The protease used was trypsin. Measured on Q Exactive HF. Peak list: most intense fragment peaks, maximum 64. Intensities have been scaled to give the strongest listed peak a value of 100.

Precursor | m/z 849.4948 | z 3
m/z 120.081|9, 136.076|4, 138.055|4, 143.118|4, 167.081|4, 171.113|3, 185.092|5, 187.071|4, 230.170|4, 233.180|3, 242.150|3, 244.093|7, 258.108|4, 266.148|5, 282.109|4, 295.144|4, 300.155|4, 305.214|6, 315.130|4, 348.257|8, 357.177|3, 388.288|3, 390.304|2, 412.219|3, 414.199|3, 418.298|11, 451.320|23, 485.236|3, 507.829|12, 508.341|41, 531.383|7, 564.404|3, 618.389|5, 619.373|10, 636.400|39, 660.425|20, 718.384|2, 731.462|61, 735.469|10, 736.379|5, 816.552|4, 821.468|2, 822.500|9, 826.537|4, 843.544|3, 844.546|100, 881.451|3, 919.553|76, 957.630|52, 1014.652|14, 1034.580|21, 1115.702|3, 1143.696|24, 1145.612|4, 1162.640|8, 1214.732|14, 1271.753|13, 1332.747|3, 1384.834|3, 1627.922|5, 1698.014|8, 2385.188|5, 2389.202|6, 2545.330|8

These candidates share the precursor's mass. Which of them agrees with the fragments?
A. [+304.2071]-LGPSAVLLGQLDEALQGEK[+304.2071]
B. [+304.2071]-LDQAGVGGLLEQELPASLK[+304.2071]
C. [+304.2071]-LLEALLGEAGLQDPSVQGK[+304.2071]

Answer: C
Ion matches (b and y): 2 for A, 3 for B and 21 for C.

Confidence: 0.99
Fragment annotation:
mz,ion
844.546,b5
919.553,y6
731.462,b4
957.630,b6
508.341,y2
636.400,y3
1143.696,b8
451.320,y1
1034.580,y7
660.425,b3
1214.732,b9
1014.652,b7
1271.753,b10
418.298,b1
619.373,y3-17
735.469,y4
822.500,y5
1162.640,y8
531.383,b2
244.093,QD internal
305.214,intact tag
618.389,y3-18
1627.922,b13
185.092,PS internal
816.552,a5
1145.612,y8-17
187.071,GE internal
300.155,LGE internal
258.108,GEA internal
143.118,LG-28 internal
826.537,b5-18
167.081,PS-18 internal
315.130,GEAG internal
1384.834,b11
242.150,LQ internal
1332.747,y10
412.219,PSVQ internal
171.113,LG internal
1115.702,a8
414.199,GLQD internal
357.177,LQD internal
390.304,a1